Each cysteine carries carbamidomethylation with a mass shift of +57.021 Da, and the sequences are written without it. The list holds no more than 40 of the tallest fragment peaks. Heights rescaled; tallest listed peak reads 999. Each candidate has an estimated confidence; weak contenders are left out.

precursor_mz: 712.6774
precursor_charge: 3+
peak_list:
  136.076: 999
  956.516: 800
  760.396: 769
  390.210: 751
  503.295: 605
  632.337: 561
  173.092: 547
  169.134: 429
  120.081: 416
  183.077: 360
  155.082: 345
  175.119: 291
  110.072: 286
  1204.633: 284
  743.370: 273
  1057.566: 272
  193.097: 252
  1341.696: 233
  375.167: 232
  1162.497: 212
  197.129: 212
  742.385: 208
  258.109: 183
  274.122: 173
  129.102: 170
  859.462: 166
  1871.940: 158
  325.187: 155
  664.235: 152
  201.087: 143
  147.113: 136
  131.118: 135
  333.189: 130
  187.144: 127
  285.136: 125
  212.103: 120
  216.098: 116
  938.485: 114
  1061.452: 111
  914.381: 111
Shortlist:
1. EAGYNM[Oxidation]LHFTPVQELGASR (prob. 0.99)
Modifications: oxidation on M6
Elemental formula: C93H142N26O30S
Precursor error: -0.1 ppm
Explained intensity: 87%
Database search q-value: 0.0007
Identified fragments:
- y1 +R, 175.12
- y3 +AS, 333.19
- y4 +G, 390.21
- y5 +L, 503.30
- y6 +E, 632.34
- y7 +Q, 760.40
- y8 +V, 859.46
- y9 +P, 956.52
- y10 +T, 1057.57
- y11 +F, 1204.63
- y12 +H, 1341.70
- b2 +EA, 201.09
- b3 +G, 258.11
- y7-H2O, 742.39
- y7-NH3, 743.37
- y17-CH4SO, 1871.94
- b2-H2O, 183.08
- b6-H2O, 664.24
- b8-H2O, 914.38
- b9-H2O, 1061.45
- b10-H2O, 1162.50
- a2, 173.09
- internal-PV-CO, 169.13
- internal-PV, 197.13
- internal-GAS, 216.10
- internal-HF, 285.14
- internal-PVQ, 325.19
- internal-NM[Oxidation]L, 375.17
- Imm-H, 110.07
- Imm-F, 120.08
- Imm-Y, 136.08

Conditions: The study's record names Spodoptera frugiperda and Trichoplusia ni. Experimental condition: strain: Sf21; material: cells; extract: tryptic peptides, high pH reversed-phase prefractionated; method: MaxQuant Andromeda peak list, HCD FTMS. The digest was prepared with trypsin. Fragments with a clear isotope pattern were recalculated as singly charged ions.